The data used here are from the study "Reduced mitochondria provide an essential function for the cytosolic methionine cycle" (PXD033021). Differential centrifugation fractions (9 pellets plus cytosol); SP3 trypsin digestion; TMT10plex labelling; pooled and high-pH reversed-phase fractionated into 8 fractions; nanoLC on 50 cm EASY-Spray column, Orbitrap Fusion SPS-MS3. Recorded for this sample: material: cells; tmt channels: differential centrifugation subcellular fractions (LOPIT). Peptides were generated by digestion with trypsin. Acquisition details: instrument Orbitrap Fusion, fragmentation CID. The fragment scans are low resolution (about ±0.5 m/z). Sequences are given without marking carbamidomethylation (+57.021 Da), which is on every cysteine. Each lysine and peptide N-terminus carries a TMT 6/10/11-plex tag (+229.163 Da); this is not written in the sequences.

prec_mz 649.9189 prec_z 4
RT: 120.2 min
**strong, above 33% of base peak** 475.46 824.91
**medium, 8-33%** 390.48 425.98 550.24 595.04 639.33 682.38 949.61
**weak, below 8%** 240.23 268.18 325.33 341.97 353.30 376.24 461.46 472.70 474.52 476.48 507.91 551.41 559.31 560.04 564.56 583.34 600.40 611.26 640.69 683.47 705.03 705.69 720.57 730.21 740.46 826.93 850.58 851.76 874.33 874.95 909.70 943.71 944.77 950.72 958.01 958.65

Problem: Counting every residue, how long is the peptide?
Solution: 21 residues long.

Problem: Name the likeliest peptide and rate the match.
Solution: AAPAAAPAVPAALPALAPIKK
Assignment confidence: very high

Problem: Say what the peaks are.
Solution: 824.91 is y(12)++, 475.46 is b(9)++, 550.24 is y(12)+++ or b(11)-H2O++, 425.98 is b(8)++, 682.38 is b(6), 639.33 is y(15)+++, 949.61 is b(9), 390.48 is b(7)++, 595.04 is b(12)++, 472.70 is y(4)++, 507.91 is y(5)++, 950.72 is b(9) M+1, 683.47 is b(6) M+1, 705.03 is y(9)++, 850.58 is b(8), 943.71 is y(4), 564.56 is y(6)++, 611.26 is b(5), 944.77 is y(4) M+1, 851.76 is b(8) M+1

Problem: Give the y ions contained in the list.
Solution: y4, y5, y6, y9, y12 and y15.